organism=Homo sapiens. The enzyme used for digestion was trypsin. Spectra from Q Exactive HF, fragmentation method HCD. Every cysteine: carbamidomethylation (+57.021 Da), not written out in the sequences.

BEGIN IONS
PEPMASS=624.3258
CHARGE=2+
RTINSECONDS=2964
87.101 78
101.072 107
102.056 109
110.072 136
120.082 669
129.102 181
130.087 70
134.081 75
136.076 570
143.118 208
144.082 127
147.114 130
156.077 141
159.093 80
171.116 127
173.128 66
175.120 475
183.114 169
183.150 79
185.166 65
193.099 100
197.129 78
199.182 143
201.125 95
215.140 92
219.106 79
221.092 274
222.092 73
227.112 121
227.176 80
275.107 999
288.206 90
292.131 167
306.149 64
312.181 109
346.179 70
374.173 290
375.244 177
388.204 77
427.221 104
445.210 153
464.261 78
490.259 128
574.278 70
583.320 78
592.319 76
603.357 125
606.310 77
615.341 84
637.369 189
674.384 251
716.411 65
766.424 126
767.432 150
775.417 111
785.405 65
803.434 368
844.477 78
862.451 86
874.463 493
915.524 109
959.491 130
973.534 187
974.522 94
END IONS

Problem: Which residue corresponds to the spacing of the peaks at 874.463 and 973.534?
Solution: The separation is 99.071, consistent with valine (V) at residue mass 99.068.

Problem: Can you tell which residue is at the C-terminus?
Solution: R, that is, arginine.

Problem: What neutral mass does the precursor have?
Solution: 1246.637 Da, calculated as (m/z − 1.00728) × 2.

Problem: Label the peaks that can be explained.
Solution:
  175.120 y1 +R
  490.259 y4 +DIS
  603.357 y5 +L
  674.384 y6 +A
  803.434 y7 +E
  874.463 y8 +A
  973.534 y9 +V
  275.107 b2 +(+27.99)-VM(+15.99)
  374.173 b3 +V
  445.210 b4 +A
  785.405 y7-18
  346.179 a3
  592.319 p-64^2+
  102.056 E immonium

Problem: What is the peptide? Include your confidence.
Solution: (+27.99)-VM(+15.99)VAEALDISR
Est. probability: 0.90

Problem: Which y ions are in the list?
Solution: y1, y4, y5, y6, y7, y8 and y9.

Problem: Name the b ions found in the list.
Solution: b2, b3 and b4.